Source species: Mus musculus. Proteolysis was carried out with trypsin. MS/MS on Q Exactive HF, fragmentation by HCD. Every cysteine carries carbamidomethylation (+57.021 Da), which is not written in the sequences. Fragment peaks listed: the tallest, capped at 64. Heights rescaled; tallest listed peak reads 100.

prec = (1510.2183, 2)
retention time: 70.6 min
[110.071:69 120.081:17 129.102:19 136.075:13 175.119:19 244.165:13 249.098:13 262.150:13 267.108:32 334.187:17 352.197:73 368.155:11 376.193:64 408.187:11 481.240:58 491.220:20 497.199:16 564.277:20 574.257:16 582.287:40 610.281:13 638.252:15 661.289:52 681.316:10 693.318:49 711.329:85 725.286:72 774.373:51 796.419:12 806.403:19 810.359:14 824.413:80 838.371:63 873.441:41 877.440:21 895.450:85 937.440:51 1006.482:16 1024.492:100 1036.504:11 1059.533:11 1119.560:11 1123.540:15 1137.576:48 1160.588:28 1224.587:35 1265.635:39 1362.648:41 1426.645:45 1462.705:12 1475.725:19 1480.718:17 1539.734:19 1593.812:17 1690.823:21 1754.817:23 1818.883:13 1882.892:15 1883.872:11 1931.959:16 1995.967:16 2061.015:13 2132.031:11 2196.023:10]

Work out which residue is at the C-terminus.
Arginine (R)

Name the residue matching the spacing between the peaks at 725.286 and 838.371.
Between the peaks lies a gap of 113.085, matching leucine or isoleucine (L/I), for which the residue mass is 113.084.

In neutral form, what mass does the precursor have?
3018.422 Da, obtained as 2 × (m/z − 1.00728).

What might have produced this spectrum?
TLHETELAELQSQISDTSVVLSM(ox)DNSR
ID confidence: 90%

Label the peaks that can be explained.
110.07	H immonium
175.12	y1
249.10	int HE-H2O
262.15	y2
267.11	int HE
334.19	b3-H2O
352.20	b3
368.16	int HET
376.19	y3
481.24	b4
491.22	y4
497.20	int HETE
564.28	b5-H2O
574.26	y5-CH4SO
582.29	b5
638.25	y5
661.29	y6-CH4SO
693.32	b6-H2O
711.33	b6
725.29	y6
774.37	y7-CH4SO
796.42	a7
806.40	b7-H2O
824.41	b7
838.37	y7
873.44	y8-CH4SO
877.44	b8-H2O
895.45	b8
937.44	y8
1006.48	b9-H2O
1024.49	b9
1036.50	y9
1119.56	b10-H2O
1123.54	y10
1137.58	b10
1160.59	y11-CH4SO
1224.59	y11
1265.64	b11
1362.65	y13-CH4SO
1426.65	y13
1462.71	b13-H2O
1475.73	y14-CH4SO
1480.72	b13
1539.73	y14
1593.81	b14
1690.82	y16-CH4SO
1754.82	y16
1818.88	y17-CH4SO
1882.89	y17
1931.96	y18-CH4SO
1995.97	y18
2061.02	y19-CH4SO
2132.03	y20-CH4SO
2196.02	y20